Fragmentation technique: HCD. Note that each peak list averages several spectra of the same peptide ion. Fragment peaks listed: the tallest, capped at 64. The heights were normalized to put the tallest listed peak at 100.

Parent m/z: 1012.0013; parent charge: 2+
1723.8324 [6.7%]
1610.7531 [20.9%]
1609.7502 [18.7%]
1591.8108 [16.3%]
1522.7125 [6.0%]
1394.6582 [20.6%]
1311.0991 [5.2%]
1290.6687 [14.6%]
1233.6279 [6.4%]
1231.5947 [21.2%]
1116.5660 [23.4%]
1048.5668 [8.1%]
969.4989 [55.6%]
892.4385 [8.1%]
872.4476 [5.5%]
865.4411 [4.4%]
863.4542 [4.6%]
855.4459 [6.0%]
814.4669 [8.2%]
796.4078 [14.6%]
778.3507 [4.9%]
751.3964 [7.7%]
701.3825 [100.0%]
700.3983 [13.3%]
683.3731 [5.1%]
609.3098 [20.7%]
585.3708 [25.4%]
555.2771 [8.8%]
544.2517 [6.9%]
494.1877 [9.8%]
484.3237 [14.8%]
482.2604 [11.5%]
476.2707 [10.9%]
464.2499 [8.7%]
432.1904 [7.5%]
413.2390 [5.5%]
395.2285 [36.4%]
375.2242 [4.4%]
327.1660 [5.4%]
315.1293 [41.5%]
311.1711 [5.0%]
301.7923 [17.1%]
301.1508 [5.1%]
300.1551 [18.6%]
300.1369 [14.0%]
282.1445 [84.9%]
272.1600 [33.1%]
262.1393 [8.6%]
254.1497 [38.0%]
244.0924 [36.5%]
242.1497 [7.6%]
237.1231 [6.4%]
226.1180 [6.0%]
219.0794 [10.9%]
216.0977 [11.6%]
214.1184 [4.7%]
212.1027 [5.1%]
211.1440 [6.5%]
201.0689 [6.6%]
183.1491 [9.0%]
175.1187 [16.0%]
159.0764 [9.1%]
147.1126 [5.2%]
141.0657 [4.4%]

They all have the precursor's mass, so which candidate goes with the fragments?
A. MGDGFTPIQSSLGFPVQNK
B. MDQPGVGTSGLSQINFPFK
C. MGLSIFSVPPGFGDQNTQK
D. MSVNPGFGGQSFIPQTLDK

Option: D; peptide: MSVNPGFGGQSFIPQTLDK. Series b and y, matched ions: 1 for A, 1 for B, 3 for C and 12 for D.

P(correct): 99%
Labelled peaks: 147.1126 [y(1)] | 201.0689 [b(2)-H2O] | 219.0794 [b(2)] | 262.1393 [y(2)] | 300.1369 [b(3)-H2O] | 301.1508 [internal-SVN] | 311.1711 [internal-VNP] | 327.1660 [internal-PQT] | 375.2242 [y(3)] | 432.1904 [b(4)] | 476.2707 [y(4)] | 544.2517 [internal-PGFGGQ] | 555.2771 [internal-PQTLD] | 683.3731 [y(6)-H2O] | 701.3825 [y(6)] | 796.4078 [y(15)++] | 814.4669 [y(7)] | 1048.5668 [y(9)] | 1290.6687 [y(12)] | 1591.8108 [y(15)]